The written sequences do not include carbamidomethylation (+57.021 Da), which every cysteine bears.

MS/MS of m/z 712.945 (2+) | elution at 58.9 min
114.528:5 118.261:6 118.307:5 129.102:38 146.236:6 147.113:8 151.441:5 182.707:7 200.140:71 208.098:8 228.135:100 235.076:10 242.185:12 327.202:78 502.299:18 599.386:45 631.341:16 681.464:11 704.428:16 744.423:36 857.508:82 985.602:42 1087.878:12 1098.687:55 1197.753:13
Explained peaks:
147.113: y_1 +K
502.299: y_5
631.341: y_6 +E
744.423: y_7 +L
857.508: y_8 +L
985.602: y_9 +K
1098.687: y_10 +L
1197.753: y_11 +V
599.386: y_11++
228.135: b_2 +NI
327.202: b_3 +V
681.464: b_6 +LKL
129.102: y_1-H2O
200.140: a_2
704.428: precursor-NH3++
242.185: LK internal
Sequence: NIVLKLLELGANK
ID confidence: 99%
Competing matches: none in contention
Modifications: none | Chemical formula: C65H117N17O18 | Share of listed intensity explained: 91% | Cleavages seen: 8 of 12 | Organism: Homo sapiens | Order taken from the database: N1-I2, L9-N12

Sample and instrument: The sample comes from Homo sapiens. Cleaved with trypsin. Fragmentation method: HCD.